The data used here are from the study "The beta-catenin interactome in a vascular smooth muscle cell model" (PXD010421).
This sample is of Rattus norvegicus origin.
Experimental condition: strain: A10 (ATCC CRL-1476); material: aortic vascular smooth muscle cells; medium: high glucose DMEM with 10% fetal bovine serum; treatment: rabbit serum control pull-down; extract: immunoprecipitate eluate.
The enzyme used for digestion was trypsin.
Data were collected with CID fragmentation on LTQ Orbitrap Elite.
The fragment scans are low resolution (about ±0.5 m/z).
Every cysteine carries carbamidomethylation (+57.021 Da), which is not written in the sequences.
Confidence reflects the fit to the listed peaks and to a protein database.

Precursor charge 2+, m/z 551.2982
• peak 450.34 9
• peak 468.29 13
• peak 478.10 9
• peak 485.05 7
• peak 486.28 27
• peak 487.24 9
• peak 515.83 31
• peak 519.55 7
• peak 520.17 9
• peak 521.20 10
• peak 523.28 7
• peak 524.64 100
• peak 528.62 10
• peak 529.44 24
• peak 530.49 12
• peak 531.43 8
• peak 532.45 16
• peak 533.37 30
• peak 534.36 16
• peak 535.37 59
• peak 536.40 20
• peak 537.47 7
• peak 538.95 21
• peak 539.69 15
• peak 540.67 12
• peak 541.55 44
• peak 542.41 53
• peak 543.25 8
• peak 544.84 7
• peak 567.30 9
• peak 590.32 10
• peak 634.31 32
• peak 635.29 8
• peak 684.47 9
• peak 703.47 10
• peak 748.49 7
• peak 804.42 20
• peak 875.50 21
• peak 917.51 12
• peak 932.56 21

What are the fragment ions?
478.10,y4
535.37,y5 +G
634.31,y6 +V
804.42,y8 +GL
917.51,y9 +L
468.29,b5
567.30,b6 +V
450.34,b5-H2O or y9-H2O 2+
542.41,precursor-H2O 2+
536.40,y5 M+1
635.29,y6 M+1

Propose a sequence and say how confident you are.
1. PSLGLVGSESR	0.99

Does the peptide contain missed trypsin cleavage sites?
Zero.

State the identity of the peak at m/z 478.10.
Ion: y4. m/z: 478.10. Corresponds to the last 4 residues (SESR), charge 1+.

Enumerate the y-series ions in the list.
y4, y5, y6, y8 and y9.

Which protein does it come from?
Pleckstrin homology domain containing A7 (Plekha7, A0A8I6A1V7), residues 1016 to 1026 (not unique: other genes encoding it, 1).